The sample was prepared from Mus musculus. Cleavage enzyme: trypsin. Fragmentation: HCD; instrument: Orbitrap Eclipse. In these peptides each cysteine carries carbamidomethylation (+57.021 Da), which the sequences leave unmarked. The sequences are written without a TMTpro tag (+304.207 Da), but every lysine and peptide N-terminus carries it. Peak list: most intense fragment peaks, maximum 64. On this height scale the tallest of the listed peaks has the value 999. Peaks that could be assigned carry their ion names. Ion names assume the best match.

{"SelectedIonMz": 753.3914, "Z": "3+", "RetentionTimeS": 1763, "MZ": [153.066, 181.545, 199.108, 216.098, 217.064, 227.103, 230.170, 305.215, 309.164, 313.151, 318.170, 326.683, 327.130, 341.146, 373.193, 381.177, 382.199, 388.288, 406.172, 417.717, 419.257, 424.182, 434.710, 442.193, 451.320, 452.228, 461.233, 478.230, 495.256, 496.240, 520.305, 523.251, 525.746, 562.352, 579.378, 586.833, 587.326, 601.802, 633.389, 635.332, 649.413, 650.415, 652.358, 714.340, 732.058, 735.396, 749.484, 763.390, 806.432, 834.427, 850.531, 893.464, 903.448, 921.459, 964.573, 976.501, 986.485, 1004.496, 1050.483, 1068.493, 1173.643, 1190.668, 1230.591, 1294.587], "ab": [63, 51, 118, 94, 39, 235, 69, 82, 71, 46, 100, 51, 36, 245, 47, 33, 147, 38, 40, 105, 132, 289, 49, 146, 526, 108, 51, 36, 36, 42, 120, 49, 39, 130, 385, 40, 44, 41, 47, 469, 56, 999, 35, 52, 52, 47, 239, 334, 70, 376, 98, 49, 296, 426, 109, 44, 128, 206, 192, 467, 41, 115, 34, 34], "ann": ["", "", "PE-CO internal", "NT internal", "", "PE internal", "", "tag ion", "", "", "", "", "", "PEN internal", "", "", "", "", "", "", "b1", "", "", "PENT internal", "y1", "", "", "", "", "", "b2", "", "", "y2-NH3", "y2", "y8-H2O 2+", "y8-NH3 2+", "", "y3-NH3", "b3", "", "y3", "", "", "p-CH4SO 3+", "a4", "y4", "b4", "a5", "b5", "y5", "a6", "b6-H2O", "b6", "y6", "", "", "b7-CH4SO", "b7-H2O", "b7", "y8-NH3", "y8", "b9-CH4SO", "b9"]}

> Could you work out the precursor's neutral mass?
2257.152 Da. Working: subtract the proton mass 1.00728 from the m/z, then multiply by 3.

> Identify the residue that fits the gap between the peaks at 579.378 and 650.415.
The interval measures 71.037 and matches alanine (A), residue mass 71.037.

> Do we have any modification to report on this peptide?
Modified: yes (oxidation on M7).

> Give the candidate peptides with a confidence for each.
NTDQASM(ox)PENTVAQK
Certainty: very high, 99%

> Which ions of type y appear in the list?
y1, y2, y3, y4, y5, y6 and y8.

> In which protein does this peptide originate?
Myosin-10 (Myh10, Q61879), residues 366 to 380.